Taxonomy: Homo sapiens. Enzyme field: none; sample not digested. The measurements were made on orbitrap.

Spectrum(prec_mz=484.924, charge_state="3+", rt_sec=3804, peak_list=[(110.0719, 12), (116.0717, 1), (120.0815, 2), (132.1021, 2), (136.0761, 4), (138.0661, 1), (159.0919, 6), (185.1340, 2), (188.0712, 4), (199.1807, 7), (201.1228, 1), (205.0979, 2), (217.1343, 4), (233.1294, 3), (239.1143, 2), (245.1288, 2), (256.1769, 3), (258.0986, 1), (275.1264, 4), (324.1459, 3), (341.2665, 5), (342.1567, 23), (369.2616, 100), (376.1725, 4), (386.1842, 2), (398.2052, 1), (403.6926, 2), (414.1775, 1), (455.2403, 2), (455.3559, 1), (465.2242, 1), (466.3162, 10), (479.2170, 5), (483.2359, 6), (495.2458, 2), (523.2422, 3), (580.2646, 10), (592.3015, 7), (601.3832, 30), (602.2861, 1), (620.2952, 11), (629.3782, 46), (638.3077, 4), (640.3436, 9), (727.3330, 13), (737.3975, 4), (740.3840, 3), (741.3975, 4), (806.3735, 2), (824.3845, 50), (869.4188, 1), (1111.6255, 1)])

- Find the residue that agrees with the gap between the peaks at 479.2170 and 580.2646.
  For a gap of 101.0476, the match is threonine (T), with residue mass 101.0477.

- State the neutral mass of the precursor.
  M = (m/z − 1.00728) × 3 = 1451.750 Da.

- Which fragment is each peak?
  205.0979 is y1, 342.1567 is y2, 479.2170 is y3, 580.2646 is y4, 727.3330 is y5, 824.3845 is y6, 256.1769 is b2, 369.2616 is b3, 185.1340 is b3 2+, 466.3162 is b4, 629.3782 is b5, 324.1459 is y2-H2O, 806.3735 is y6-H2O, 403.6926 is y6-H2O 2+, 341.2665 is a3, 601.3832 is a5, 217.1343 is int. PF-CO, 239.1143 is int. TH, 245.1288 is int. PF, 275.1264 is int. HH, 376.1725 is int. THH, 386.1842 is int. FTH, 483.2359 is int. PFTH, 523.2422 is int. FTHH, 620.2952 is int. PFTHH, 110.0719 is immonium H, 120.0815 is immonium F, 136.0761 is immonium Y, 159.0919 is immonium W

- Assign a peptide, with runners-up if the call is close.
  RVLPYPFTHHW (99%)

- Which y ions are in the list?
  y1, y2, y3, y4, y5 and y6.

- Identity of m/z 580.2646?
  The m/z 580.2646 peak is y4, meaning the last 4 residues (THHW), charge 1+.